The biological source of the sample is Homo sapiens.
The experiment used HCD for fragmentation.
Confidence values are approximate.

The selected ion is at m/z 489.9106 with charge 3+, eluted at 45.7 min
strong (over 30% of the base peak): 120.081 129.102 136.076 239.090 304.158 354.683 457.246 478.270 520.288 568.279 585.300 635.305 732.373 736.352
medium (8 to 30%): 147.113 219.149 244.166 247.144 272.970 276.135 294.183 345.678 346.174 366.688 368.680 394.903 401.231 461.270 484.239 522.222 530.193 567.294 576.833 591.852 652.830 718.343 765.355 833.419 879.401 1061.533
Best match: YDKDITFQYFK (confidence 99%)
Monoisotopic mass: 1466.7082 Da | Cleavages seen: 9 of 10 | Organism: Homo sapiens | Observed mass: 1466.710 Da
Ions assigned:
120.081: imm(F)
129.102: y1-H2O
136.076: imm(Y)
147.113: y1
276.135: internal-FQ
294.183: y2
366.688: y5²⁺
368.680: b6²⁺
457.246: y3
484.239: parent-NH3³⁺
522.222: b4
567.294: y4-H2O
568.279: y4-NH3
585.300: y4
635.305: b5
652.830: y10²⁺
718.343: b6-H2O
732.373: y5
736.352: b6
833.419: y6
1061.533: y8